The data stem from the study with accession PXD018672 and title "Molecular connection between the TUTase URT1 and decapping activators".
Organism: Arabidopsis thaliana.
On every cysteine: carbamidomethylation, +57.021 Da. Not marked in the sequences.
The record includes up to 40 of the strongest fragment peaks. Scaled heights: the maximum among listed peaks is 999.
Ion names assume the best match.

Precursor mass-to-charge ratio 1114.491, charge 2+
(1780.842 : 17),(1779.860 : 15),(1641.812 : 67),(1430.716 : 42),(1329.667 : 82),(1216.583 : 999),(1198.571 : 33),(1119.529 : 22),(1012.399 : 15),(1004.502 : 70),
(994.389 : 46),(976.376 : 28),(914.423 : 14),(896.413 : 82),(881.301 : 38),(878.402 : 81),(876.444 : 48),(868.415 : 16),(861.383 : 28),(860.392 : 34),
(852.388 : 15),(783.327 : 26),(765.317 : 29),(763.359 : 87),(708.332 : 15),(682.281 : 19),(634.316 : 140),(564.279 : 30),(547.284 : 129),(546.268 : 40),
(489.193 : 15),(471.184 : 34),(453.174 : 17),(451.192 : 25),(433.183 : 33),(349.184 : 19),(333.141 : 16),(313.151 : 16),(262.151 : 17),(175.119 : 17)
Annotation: y1 (175.119) | y2 (262.151) | y3 (349.184) | y5 (547.284) | y6 (634.316) | y7 (763.359) | y8 (876.444) | y9 (1004.502) | y10 (1119.529) | y11 (1216.583) | y12 (1329.667) | y13 (1430.716) | y15 (1641.812) | b4 (333.141) | b10 (1012.399) | y11-H2O (1198.571) | b6-H3PO4 (489.193) | b9-H2O (881.301) | b10-H3PO4 (914.423) | b10-H2O (994.389) | internal-PNT (313.151)
ID: TSGSSS[Phospho]PNTIPDQIESPTSSR
Conf.: 0.70
Could also be: TSGSS[Phospho]SPNTIPDQIESPTSSR (0.25)
Organism: Arabidopsis thaliana